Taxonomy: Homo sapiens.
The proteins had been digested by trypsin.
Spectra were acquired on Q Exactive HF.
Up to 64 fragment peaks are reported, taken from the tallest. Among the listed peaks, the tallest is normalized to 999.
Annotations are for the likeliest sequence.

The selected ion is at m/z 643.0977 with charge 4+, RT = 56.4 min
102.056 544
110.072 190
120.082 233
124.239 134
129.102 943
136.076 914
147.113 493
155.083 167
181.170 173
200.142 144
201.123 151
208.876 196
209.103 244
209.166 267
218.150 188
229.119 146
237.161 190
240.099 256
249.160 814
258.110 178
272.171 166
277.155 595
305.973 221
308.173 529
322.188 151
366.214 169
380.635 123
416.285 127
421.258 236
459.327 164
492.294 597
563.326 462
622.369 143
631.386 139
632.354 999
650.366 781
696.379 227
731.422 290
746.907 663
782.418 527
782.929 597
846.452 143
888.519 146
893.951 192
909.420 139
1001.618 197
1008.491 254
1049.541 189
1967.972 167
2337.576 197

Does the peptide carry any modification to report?
No, none.

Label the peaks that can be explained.
y1 +K (147.113), y2 +A (218.150), y4 +KI (459.327), y6 +GD (631.386), y8 +EK (888.519), y9 +L (1001.618), y12^2 +ENF (696.379), y13^2 +T (746.907), y14^2 +A (782.418), y15^2 +Q (846.452), b2 +AH (209.103), b3 +V (308.173), b4 +L (421.258), b5 +A (492.294), b6 +A (563.326), b7 +S (650.366), y1-H2O (129.102), y2-NH3 (201.123), b7-H2O (632.354), b8-H2O (731.422), b8-H2O^2 (366.214), a7 (622.369), internal VE (229.119), internal EQ-H2O (240.099), internal EQ (258.110), imm. E (102.056), imm. H (110.072), imm. F (120.082)

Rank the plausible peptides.
AHVLAASVEQATENFLEKGDKIAK (confidence 99%)

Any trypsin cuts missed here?
No cut occurred after K18 and K21, so the count is 2.

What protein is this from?
Catenin alpha-1 (CTNNA1, P35221), residues 58 to 81.